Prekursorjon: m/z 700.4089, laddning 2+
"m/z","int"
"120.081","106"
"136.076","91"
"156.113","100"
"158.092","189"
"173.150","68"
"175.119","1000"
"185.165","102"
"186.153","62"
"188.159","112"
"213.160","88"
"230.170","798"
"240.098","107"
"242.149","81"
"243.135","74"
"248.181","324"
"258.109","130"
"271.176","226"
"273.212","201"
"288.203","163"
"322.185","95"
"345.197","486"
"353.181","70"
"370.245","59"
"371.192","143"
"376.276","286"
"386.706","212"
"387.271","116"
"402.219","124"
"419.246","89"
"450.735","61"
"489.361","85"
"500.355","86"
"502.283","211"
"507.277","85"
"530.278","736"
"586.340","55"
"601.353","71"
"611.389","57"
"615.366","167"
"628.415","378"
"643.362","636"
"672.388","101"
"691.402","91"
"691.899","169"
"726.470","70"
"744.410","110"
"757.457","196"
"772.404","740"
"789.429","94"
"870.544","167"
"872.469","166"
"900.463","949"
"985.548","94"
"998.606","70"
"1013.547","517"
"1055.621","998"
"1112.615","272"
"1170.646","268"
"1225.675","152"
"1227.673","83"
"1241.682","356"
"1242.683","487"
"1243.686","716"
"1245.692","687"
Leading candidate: (+229.16)-DGQIEQLVLR
Posterior probability: 99%
Chemical formula: C58[13C]4H107N16[15N]O19; Theoretical neutral mass: 1398.8034 Da; Bond coverage: 9 of 9; Protein match: Inactive rhomboid protein 2 (RHBDF2, Q6PJF5); Protein positions: 480-489; Measured neutral mass: 1398.803 Da; Order not fixed by the main ion series: none
Fragment annotation: 175.119 -> y1 | 288.203 -> y2 | 387.271 -> y3 | 500.355 -> y4 | 628.415 -> y5 | 757.457 -> y6 | 870.544 -> y7 | 998.606 -> y8 | 1055.621 -> y9 | 345.197 -> b1 | 402.219 -> b2 | 530.278 -> b3 | 643.362 -> b4 | 772.404 -> b5 | 900.463 -> b6 | 1013.547 -> b7 | 1112.615 -> b8 | 158.092 -> y1-NH3 | 271.176 -> y2-NH3 | 370.245 -> y3-NH3 | 611.389 -> y5-NH3 | 502.283 -> a3 | 615.366 -> a4 | 744.410 -> a5 | 872.469 -> a6 | 985.548 -> a7 | 691.402 -> precursor-H2O 2+ | 691.899 -> precursor-NH3 2+ | 185.165 -> internal LV-CO | 213.160 -> internal LV | 240.098 -> internal EQ-H2O | 242.149 -> internal QI | 243.135 -> internal IE | 258.109 -> internal EQ | 353.181 -> internal QIE-H2O | 371.192 -> internal QIE | 230.170 -> cleaved tag

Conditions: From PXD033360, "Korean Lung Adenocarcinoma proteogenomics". Source organism: Homo sapiens. Conditions of this sample: material: lung tissue; clinical group: never-smoker lung adenocarcinoma without EGFR or ALK alteration; extract: tryptic peptides, high-pH reversed-phase fraction, global proteome; fraction: 7. Proteins were digested with trypsin. Fragmentation was carried out by HCD, with Q Exactive as the instrument.